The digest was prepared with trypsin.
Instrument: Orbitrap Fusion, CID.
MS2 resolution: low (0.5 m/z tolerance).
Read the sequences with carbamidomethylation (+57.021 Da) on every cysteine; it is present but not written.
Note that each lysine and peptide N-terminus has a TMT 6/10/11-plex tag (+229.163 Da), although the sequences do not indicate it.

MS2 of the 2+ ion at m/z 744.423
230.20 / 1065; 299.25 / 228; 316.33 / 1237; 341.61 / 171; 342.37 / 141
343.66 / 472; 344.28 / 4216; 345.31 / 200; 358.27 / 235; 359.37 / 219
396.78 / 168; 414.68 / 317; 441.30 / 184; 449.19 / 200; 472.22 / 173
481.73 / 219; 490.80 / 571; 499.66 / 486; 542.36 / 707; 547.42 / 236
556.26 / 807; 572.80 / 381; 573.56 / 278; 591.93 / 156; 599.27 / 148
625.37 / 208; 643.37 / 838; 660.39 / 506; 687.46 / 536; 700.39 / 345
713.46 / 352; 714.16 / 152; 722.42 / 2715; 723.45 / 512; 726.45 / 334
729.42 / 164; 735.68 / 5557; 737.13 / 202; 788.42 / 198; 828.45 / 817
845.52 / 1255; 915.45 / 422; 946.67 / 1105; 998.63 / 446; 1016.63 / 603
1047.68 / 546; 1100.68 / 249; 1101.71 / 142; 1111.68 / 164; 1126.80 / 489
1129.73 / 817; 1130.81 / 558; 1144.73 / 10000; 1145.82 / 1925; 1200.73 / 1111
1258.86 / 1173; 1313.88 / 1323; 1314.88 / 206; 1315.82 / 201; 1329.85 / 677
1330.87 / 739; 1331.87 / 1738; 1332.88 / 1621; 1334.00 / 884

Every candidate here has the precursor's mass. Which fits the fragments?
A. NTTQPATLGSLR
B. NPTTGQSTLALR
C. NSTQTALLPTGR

NPTTGQSTLALR, choice B.

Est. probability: 99%
Ions assigned: 316.33 -> a1+ | 344.28 -> b1+ | 359.37 -> y3+ | 441.30 -> b2+ | 542.36 -> b3+ | 572.80 -> y11++ | 625.37 -> b4-H2O+ | 643.37 -> b4+ | 660.39 -> y6+ | 700.39 -> b5+ | 735.68 -> parent-H2O++ | 828.45 -> b6+ | 845.52 -> y8+ | 915.45 -> b7+ | 946.67 -> y9+ | 998.63 -> b8-H2O+ | 1016.63 -> b8+ | 1047.68 -> y10+ | 1111.68 -> b9-H2O+ | 1126.80 -> y11-H2O+ | 1129.73 -> b9+ | 1130.81 -> b9+ M+1 | 1144.73 -> y11+ | 1145.82 -> y11+ M+1 | 1200.73 -> b10+ | 1313.88 -> b11+ | 1314.88 -> b11+ M+1